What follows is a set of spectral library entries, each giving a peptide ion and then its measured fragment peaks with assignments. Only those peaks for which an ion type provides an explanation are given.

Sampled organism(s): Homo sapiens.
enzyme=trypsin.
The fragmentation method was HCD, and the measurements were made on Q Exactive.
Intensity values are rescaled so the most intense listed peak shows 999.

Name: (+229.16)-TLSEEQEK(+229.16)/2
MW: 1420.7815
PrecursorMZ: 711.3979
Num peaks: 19
230.170 999 whole tag
303.222 57 a1
331.218 399 b1
376.275 411 y1
444.301 218 b2
505.317 82 y2
531.336 122 b3
632.383 57 a4
633.376 227 y3
660.375 158 b4
702.391 54 precursor-H2O++
761.427 43 a5
762.415 224 y4
789.419 223 b5
889.484 50 a6
917.477 74 b6
978.491 309 y6
1046.522 163 b7
1091.582 133 y7
Estimated confidence: confident

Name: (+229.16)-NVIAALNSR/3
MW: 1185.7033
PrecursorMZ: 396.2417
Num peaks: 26
143.082 17 internal AA
157.134 61 internal IA-CO
158.092 60 y1-NH3
175.119 155 y1
185.128 41 internal IA
202.083 34 internal NS
228.134 38 internal LN
230.170 154 whole tag
236.629 12 y4-NH3++
245.124 72 y2-NH3
256.165 18 internal IAA
262.151 47 y2
316.218 82 a1
344.213 787 b1
359.167 117 y3-NH3
376.193 188 y3
415.286 451 a2
443.281 999 b2
472.251 33 y4-NH3
489.278 185 y4
528.372 17 a3
556.365 195 b3
560.314 169 y5
627.402 110 b4
631.352 423 y6
698.441 34 b5
Estimated confidence: confident

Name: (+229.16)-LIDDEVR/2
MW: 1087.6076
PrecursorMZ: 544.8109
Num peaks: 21
158.092 212 y1-NH3
175.119 524 y1
230.170 999 whole tag
245.077 25 internal DE
257.160 109 y2-NH3
274.187 845 y2
315.259 130 a1
343.254 264 b1
344.144 24 internal IDD
360.103 73 internal DDE
403.229 320 y3
428.344 22 a2
456.338 103 b2
501.227 19 y4-NH3
518.257 341 y4
571.365 336 b3
633.284 51 y5
686.392 860 b4
746.365 110 y6
787.438 234 a5
815.434 410 b5
Estimated confidence: confident

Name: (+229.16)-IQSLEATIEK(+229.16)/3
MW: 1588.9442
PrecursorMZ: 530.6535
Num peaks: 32
145.097 12 internal AT-CO
155.082 38 internal AT-H2O
173.092 36 internal AT
173.128 26 internal SL-CO
187.144 149 internal TI-CO
197.129 32 internal TI-H2O
201.123 19 internal SL
215.139 47 internal TI
230.170 400 whole tag
243.134 27 internal LE
315.259 96 a1
343.254 185 b1
376.276 484 y1
443.318 27 a2
471.313 297 b2
487.308 125 y2-H2O
505.318 999 y2
540.335 238 b3-H2O
558.345 642 b3
618.403 259 y3
643.435 125 a4
653.418 70 b4-H2O
671.429 333 b4
719.450 109 y4
772.478 114 y5-H2O
790.487 72 y5
800.472 483 b5
871.509 152 b6
901.521 28 y6-H2O
919.523 24 y6
954.545 163 b7-H2O
972.555 42 b7
Estimated confidence: confident

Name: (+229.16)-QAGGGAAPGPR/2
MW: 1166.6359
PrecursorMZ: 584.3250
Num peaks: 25
143.082 65 internal AA
155.082 49 internal PG
158.092 69 y1-NH3
175.119 368 y1
230.170 999 whole tag
255.145 417 y2-NH3
312.167 230 y3-NH3
330.234 474 a1
358.228 539 b1
401.273 78 a2
409.220 916 y4-NH3
426.246 233 y4
429.266 233 b2
480.256 64 y5-NH3
497.287 50 y5
575.318 70 precursor-H2O++
575.812 244 precursor-NH3++
600.331 248 b5
643.373 234 a6
671.368 774 b6
714.409 89 a7
739.386 290 y9
742.404 758 b7
810.422 618 y10
896.481 196 b9
Estimated confidence: confident

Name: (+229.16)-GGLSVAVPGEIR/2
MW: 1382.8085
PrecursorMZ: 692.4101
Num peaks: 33
155.081 60 internal PG
158.092 67 y1-NH3
175.119 476 y1
230.170 631 whole tag
243.134 21 internal EI
258.145 36 internal GLS
259.196 65 a1
271.176 98 y2-NH3
284.124 264 internal PGE
287.193 99 b1
288.203 701 y2
316.219 23 a2
344.214 140 b2
397.208 121 internal PGEI
429.302 176 a3
457.298 149 b3
526.319 84 b4-H2O
544.330 333 b4
554.293 271 y5-NH3
571.320 295 y5
615.403 142 a5
643.399 408 b5
670.389 54 y6
683.408 46 precursor-H2O++
686.441 62 a6
714.435 999 b6
741.425 118 y7
785.510 93 a7
813.503 486 b7
840.495 72 y8
927.526 182 y9
1096.621 99 b10
1097.629 137 y11
Estimated confidence: confident